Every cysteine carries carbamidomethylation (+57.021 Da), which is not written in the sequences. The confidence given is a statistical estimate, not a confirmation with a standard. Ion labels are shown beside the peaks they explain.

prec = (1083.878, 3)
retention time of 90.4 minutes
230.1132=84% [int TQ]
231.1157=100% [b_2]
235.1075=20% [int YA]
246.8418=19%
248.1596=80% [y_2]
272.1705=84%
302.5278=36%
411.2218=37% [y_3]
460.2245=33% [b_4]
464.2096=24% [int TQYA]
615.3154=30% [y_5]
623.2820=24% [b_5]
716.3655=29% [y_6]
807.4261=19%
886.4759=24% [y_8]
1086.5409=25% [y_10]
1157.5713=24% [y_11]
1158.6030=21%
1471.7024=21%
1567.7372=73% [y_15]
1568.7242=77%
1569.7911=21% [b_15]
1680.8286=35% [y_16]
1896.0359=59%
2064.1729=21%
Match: MVTQYALAGHDGLLVIGTDHAAEAVTGFYTK
Confidence in the match: probable, 90%
Elemental formula: C146H225N37O45S | Monoisotopic mass: 3248.6176 Da | Intensity explained: 65% | Precursor neutral mass: 3248.612 Da | Stretches of unproven order: M1-V2, T3-Q4, A6-V15, G17-H20, A22-E23, A24-V25, G27-F28, T30-K31

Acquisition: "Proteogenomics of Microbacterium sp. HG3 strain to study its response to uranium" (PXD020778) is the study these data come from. The sample was obtained from Microbacterium sp. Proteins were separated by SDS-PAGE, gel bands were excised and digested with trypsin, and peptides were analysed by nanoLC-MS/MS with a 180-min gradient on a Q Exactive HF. Sample details: strain: HG3. enzyme=trypsin. The instrument in this experiment was Q Exactive HF.